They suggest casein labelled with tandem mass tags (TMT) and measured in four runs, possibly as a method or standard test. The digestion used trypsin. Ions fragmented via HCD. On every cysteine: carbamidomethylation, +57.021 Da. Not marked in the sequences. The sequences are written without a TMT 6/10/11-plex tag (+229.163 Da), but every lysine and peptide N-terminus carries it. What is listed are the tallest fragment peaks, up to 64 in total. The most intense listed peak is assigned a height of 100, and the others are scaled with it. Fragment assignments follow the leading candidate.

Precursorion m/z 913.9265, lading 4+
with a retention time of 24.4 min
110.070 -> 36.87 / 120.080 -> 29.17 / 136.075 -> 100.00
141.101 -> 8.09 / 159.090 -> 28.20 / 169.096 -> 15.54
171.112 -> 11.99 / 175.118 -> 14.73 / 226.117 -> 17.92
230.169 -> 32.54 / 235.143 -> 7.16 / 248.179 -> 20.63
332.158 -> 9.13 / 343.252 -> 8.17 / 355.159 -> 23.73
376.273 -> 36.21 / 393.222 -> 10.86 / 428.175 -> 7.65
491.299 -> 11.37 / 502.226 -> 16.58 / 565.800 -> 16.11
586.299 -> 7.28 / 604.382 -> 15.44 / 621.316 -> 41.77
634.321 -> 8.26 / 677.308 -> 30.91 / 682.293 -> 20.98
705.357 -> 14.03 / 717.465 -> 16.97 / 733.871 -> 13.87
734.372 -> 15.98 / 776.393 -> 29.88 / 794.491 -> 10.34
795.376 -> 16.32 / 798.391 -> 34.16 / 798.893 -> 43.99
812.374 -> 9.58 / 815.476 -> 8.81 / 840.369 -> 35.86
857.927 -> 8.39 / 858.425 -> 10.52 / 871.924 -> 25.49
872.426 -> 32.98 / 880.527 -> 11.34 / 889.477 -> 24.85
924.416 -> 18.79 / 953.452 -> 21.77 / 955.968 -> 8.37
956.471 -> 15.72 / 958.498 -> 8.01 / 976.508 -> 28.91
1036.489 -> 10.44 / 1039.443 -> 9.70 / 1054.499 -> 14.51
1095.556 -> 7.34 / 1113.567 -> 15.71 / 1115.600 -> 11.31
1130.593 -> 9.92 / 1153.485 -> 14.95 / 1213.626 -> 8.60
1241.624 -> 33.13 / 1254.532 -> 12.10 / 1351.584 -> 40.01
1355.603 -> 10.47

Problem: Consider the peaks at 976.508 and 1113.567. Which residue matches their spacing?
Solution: Observed difference: 137.059. Matching residue: histidine (H). Residue mass: 137.059.

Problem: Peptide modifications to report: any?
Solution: No modification to report.

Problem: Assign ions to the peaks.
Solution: immonium H (110.070), immonium F (120.080), immonium Y (136.075), internal PA-CO (141.101), internal PA (169.096), y1 (175.118), internal QP (226.117), tag ion (230.169), internal PAY (332.158), b1 (343.252), internal PQE (355.159), y3 (393.222), internal PTND (428.175), internal PQEF (502.226), b9²⁺ (621.316), b3 (634.321), y5 (682.293), b4 (705.357), b11²⁺ (733.871), b11²⁺ isotope (734.372), b5 (776.393), y6 (795.376), b12²⁺ (798.391), b12²⁺ isotope (798.893), b13²⁺ (871.924), b13²⁺ isotope (872.426), b6 (889.477), y7 (924.416), b15²⁺ (955.968), b15²⁺ isotope (956.471), b7-H2O (958.498), b7 (976.508), y8 (1039.443), b8-H2O (1095.556), b8 (1113.567), y9 (1153.485), a9 (1213.626), b9 (1241.624), y10 (1254.532), y11 (1351.584)

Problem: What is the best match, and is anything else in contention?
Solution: LCMAALSHQPQEFPAYVEPTNDEICEAFR
How sure: 0.99

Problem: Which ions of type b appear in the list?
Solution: b1, b3, b4, b5, b6, b7, b8, b9, b11, b12, b13 and b15.